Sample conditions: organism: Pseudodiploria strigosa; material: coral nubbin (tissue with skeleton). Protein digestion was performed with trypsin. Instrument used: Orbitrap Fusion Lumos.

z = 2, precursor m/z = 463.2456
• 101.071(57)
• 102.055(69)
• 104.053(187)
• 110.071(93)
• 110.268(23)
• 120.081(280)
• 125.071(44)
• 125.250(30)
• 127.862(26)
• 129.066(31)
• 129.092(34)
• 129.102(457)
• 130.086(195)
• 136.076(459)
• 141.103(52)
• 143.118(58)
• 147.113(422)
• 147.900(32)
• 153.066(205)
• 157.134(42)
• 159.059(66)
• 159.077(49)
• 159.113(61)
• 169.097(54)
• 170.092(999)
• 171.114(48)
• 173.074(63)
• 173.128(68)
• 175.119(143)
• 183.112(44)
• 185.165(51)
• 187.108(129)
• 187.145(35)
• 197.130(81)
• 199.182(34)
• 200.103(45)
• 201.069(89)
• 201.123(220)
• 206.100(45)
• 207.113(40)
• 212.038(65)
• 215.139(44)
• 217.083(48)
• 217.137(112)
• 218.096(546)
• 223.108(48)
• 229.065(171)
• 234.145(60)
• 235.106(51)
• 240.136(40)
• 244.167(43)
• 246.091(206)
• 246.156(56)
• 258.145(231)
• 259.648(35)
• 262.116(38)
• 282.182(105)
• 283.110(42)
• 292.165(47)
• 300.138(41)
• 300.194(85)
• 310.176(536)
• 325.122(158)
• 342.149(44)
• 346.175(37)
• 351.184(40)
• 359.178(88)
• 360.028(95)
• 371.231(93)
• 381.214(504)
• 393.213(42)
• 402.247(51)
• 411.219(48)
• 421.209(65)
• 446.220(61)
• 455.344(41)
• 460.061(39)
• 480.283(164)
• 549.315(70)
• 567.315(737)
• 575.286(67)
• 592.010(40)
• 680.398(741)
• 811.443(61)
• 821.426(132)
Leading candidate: NMLSVAYK
Estimated confidence: 99%
Modifications: none; Elemental formula: C41H68N10O12S; Calculated mass: 924.4739 Da; Precursor error: +3.0 ppm; Matched intensity: 62%; Backbone bonds with an ion: 7 of 7; Neutral mass: 924.477 Da; Order not fixed by the main ion series: none
Annotated peaks: 104.05 [M immonium], 129.10 [y1-H2O], 130.09 [y1-NH3], 136.08 [Y immonium], 143.12 [internal VA-CO], 147.11 [y1], 159.11 [internal SV-CO], 169.10 [internal SV-H2O], 171.11 [internal VA], 173.13 [internal LS-CO], 183.11 [internal LS-H2O], 187.11 [internal SV], 201.12 [internal LS], 207.11 [internal AY-CO], 218.10 [a2], 229.07 [b2-NH3], 235.11 [internal AY], 240.14 [internal SVA-H2O], 246.09 [b2], 258.15 [internal SVA], 282.18 [internal LSV-H2O], 292.17 [y2-H2O], 300.19 [internal LSV], 310.18 [y2], 342.15 [b3-NH3], 359.18 [b3], 371.23 [internal LSVA], 381.21 [y3], 421.21 [internal SVAY], 480.28 [y4], 567.32 [y5], 680.40 [y6], 811.44 [y7]